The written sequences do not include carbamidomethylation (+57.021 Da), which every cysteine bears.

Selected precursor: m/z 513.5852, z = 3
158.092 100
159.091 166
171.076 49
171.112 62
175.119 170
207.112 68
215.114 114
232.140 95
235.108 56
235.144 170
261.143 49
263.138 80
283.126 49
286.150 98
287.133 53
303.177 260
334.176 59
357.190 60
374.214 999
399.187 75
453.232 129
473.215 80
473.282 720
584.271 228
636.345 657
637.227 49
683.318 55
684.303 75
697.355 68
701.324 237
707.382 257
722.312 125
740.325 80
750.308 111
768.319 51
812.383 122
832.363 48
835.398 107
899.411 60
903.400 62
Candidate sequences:
1. WGSAALDMAYVAAGR, 99%
Modified residues: none; Elemental formula: C68H103N19O20S; Precursor mass error: -0.6 ppm; Intensity explained: 77%; Bonds covered: 9 of 14; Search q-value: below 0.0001; Source protein: Inositol-1-monophosphatase (SPO3012, Q5LP40); Protein positions: 187-201; Taxon: Ruegeria pomeroyi; Neutral mass: 1537.734 Da
Annotation: 175.119 [y1], 232.140 [y2], 303.177 [y3], 374.214 [y4], 473.282 [y5], 636.345 [y6], 707.382 [y7], 473.215 [b5], 701.324 [b7], 832.363 [b8], 903.400 [b9], 158.092 [y1-17], 215.114 [y2-17], 286.150 [y3-17], 357.190 [y4-17], 683.318 [b7-18], 171.112 [internal VA], 207.112 [internal AY-28], 235.108 [internal AY], 235.144 [internal YV-28], 263.138 [internal YV], 287.133 [internal GSAA], 334.176 [internal AYV], 159.091 [immonium W]

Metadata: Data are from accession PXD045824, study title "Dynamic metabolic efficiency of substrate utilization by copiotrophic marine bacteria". Species in the dataset: Alteromonas macleodii and Ruegeria pomeroyi DSS-3. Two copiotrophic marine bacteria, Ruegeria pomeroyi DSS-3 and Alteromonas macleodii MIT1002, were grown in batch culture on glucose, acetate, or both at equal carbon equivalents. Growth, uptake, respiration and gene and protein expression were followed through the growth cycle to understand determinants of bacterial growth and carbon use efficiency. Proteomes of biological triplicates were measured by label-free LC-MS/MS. Conditions of this sample: strain: DSS-3; material: cells; medium: acetate. Digestion enzyme: trypsin. Tandem mass spectra were obtained on Orbitrap Fusion.